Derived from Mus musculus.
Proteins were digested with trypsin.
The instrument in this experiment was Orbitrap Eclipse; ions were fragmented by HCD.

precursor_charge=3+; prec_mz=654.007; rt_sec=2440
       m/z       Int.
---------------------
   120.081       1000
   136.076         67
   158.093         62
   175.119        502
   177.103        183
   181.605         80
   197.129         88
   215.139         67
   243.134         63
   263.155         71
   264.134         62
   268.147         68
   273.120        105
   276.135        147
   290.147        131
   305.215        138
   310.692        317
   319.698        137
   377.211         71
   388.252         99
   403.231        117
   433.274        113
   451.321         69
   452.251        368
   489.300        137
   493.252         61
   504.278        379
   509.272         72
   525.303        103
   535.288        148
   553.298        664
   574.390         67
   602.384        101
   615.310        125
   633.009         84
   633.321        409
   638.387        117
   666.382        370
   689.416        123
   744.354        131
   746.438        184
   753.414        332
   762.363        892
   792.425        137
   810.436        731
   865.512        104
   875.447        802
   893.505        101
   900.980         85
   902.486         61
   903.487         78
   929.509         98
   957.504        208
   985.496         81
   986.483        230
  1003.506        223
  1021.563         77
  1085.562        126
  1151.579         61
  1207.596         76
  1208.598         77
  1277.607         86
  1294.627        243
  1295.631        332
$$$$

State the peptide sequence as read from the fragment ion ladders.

The 3+ precursor at m/z 654.007 corresponds to a neutral mass of 1958.999 Da.

y ions: C-terminus first, starting mass water plus a proton (19.018):
y1 175.119: +156.101 = R
y2 290.147: +115.028 = D
y3 403.231: +113.084 = L/I
y4 504.278: +101.047 = T
y5 633.321: +129.043 = E
y6 762.363: +129.042 = E
y7 875.447: +113.084 = L/I
y8 1003.506: +128.059 = Q
y10 1207.596: +204.090 = perhaps F + G (order unknown)
y11 1294.627: +87.031 = S
Mass difference, last y ion to MH+: 665.38 = a gap, left open

Stepping through the b ions from the N-terminus, beginning from a proton (1.007):
b1 452.251: +451.244 = M(+15.99) with the terminal +304.21
b2 553.298: +101.047 = T
b3 666.382: +113.084 = L/I
b4 753.414: +87.032 = S
b5 810.436: +57.022 = G
b6 957.504: +147.068 = F
b7 1085.562: +128.058 = Q

The spectrum matches [TMTpro]-M[Oxidation]TISGFQIEETIDR, whose calculated mass is 1958.994 Da. The mass differences alone cannot distinguish L from I.

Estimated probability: 99%
Peaks accounted for: 175.119 = y1+; 290.147 = y2+; 403.231 = y3+; 504.278 = y4+; 633.321 = y5+; 762.363 = y6+; 875.447 = y7+; 1003.506 = y8+; 1207.596 = y10+; 1294.627 = y11+; 452.251 = b1+; 553.298 = b2+; 666.382 = b3+; 753.414 = b4+; 810.436 = b5+; 957.504 = b6+; 1085.562 = b7+; 158.093 = y1-NH3+; 273.120 = y2-NH3+; 615.310 = y5-H2O+; 744.354 = y6-H2O+; 985.496 = y8-H2O+; 986.483 = y8-NH3+; 493.252 = y8-H2O++; 1277.607 = y11-NH3+; 489.300 = b2-CH4SO+; 535.288 = b2-H2O+; 602.384 = b3-CH4SO+; 689.416 = b4-CH4SO+; 746.438 = b5-CH4SO+; 792.425 = b5-H2O+; 893.505 = b6-CH4SO+; 1021.563 = b7-CH4SO+; 525.303 = a2+; 638.387 = a3+; 929.509 = a6+; 197.129 = internal TI-H2O; 215.139 = internal TI; 243.134 = internal IE; 276.135 = internal FQ; 120.081 = immonium F; 305.215 = whole tag; 1208.598 = y10+ M+1; 1295.631 = y11+ M+1